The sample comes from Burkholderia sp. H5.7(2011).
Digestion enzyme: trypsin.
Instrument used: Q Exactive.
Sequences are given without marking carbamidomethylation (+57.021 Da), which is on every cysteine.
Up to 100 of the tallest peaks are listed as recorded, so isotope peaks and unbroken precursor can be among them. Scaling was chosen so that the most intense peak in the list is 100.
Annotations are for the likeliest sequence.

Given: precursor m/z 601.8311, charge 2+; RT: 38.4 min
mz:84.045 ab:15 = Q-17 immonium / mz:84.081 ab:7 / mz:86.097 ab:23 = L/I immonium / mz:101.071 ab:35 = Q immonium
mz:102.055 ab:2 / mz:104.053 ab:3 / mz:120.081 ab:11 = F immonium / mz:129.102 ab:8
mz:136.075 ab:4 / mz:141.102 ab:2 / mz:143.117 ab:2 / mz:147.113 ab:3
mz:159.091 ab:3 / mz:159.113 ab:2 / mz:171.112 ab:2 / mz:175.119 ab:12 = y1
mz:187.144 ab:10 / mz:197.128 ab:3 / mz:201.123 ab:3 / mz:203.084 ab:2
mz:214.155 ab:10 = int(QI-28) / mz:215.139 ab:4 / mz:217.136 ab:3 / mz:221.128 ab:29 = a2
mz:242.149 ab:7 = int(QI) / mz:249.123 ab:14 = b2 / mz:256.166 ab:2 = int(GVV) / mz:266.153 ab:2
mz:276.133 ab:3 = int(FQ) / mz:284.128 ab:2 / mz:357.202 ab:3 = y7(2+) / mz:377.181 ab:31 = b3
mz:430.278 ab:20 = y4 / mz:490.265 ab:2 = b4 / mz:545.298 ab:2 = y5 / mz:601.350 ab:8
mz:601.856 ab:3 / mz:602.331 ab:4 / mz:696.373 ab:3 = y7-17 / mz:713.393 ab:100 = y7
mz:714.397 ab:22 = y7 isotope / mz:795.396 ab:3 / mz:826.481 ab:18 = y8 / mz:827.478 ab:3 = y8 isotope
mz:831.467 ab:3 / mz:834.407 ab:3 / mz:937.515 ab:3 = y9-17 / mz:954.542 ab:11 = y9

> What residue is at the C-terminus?
It is arginine (R).

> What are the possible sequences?
1. TFQIPADGVVR, 0.99

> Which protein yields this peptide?
Isocitrate dehydrogenase [NADP] (JAO13_29670, A0A8I1APF4, Burkholderia cepacia), residues 427 to 437; it is shared, with other genes numbering 18.

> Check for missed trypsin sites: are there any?
Count: 0.